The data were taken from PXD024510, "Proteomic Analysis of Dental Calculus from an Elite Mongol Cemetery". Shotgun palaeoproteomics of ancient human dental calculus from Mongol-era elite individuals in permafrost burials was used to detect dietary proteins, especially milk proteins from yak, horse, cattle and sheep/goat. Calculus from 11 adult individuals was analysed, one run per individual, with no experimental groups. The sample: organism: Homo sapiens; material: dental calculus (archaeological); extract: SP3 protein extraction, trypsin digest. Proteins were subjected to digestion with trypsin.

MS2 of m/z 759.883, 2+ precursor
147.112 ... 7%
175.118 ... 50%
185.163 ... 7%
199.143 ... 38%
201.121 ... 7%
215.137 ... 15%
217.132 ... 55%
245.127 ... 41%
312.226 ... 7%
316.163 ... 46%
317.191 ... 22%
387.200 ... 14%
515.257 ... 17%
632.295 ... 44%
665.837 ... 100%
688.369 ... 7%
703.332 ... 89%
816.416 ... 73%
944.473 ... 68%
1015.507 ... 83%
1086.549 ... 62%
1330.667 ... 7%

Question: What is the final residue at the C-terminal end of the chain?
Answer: R (arginine).

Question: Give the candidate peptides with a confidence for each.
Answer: STPFAAQLAAEN[+0.9840]AAR (0.98)

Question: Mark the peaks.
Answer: 175.118 y1, 217.132 int(PF-CO), 245.127 int(PF), 316.163 int(PFA), 317.191 y3, 387.200 int(PFAA), 515.257 int(PFAAQ), 632.295 y6, 665.837 y13++, 703.332 b7, 816.416 b8, 944.473 y9, 1015.507 y10, 1086.549 y11, 1330.667 y13